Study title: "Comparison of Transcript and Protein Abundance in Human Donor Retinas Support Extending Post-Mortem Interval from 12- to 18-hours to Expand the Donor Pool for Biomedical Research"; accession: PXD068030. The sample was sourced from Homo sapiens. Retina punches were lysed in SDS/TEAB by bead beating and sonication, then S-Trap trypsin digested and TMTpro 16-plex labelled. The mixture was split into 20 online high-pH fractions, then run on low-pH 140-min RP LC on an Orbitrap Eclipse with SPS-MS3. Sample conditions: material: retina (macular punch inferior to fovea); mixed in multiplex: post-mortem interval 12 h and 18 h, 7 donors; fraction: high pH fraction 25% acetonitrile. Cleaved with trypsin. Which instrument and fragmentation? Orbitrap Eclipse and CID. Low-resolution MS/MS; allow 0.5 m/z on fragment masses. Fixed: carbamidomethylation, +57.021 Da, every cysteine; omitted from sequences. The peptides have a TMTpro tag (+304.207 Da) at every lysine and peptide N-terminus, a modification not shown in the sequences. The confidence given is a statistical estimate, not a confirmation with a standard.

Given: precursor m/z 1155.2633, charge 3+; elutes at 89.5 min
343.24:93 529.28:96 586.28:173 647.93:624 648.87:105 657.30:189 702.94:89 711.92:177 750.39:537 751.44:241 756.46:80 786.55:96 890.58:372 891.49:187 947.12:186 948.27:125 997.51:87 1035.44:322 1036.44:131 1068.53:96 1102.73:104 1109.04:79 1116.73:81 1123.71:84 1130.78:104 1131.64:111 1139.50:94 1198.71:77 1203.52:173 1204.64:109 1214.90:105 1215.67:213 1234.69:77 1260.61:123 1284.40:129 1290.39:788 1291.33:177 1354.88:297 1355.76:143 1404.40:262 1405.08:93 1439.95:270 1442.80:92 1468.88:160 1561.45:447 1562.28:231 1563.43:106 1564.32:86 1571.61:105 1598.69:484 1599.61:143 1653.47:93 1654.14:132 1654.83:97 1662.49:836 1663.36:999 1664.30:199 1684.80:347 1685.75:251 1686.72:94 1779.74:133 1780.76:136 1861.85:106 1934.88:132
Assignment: TLDGEAGSPAGPDVLPTDGQAAAAQLVAGWPAR 90%
Calculated monoisotopic mass: 3462.7704 Da | Error: -0.7 ppm | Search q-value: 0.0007 | Protein match: Disabled homolog 2-interacting protein (DAB2IP, Q5VWQ8) | Residues: 756-788 | Taxon: Homo sapiens
Ions assigned:
- y3, 343.24
- y4, 529.28
- y5, 586.28
- y6, 657.30
- y7, 756.46
- y9, 997.51
- y10, 1068.53
- y11, 1139.50
- y18, 1779.74
- y18^2, 890.58
- y19^2, 947.12
- y22^2, 1102.73
- y25^2, 1214.90
- b8, 1035.44
- b10, 1203.52
- b11, 1260.61
- b14, 1571.61
- b14^2, 786.55
- b15, 1684.80
- b23^2, 1198.71
- b26^2, 1354.88
- b27^2, 1404.40
- b28^2, 1439.95
- b30^2, 1561.45
- b8 iso1, 1036.44
- b10 iso1, 1204.64
- b15 iso1, 1685.75
- y18 iso1, 1780.76